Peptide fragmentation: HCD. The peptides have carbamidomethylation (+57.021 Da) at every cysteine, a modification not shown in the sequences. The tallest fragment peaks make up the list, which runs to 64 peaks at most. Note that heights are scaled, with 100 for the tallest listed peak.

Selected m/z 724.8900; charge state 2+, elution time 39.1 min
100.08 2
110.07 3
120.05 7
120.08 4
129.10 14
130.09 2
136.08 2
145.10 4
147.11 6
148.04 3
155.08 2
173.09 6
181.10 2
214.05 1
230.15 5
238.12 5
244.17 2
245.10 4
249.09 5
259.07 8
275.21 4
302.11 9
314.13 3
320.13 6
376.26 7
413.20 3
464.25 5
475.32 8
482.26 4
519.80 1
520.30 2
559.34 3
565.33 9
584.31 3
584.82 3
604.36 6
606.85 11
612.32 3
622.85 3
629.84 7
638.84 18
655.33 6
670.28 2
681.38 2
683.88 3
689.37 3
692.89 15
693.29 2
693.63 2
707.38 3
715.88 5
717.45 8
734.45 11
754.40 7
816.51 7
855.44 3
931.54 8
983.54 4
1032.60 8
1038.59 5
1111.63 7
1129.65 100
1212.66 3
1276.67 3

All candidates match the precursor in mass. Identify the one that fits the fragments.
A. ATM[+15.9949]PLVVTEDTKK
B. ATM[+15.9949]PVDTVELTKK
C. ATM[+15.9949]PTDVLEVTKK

ATM[+15.9949]PTDVLEVTKK, listed as C.

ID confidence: 0.99
Peak assignments:
147.11	y1
275.21	y2
376.26	y3
475.32	y4
604.36	y5
717.45	y6
816.51	y7
931.54	y8
1032.60	y9
1129.65	y10
565.33	y10^2
1276.67	y11
638.84	y11^2
689.37	y12^2
173.09	b2
320.13	b3
129.10	y1-H2O
130.09	y1-NH3
1111.63	y10-H2O
606.85	y11-CH4SO^2
629.84	y11-H2O^2
155.08	b2-H2O
302.11	b3-H2O
145.10	a2
692.89	precursor-CH4SO^2
715.88	precursor-H2O^2
230.15	TK internal
245.10	M[+15.9949]P internal
249.09	TM[+15.9949] internal
314.13	PTD internal
413.20	PTDV internal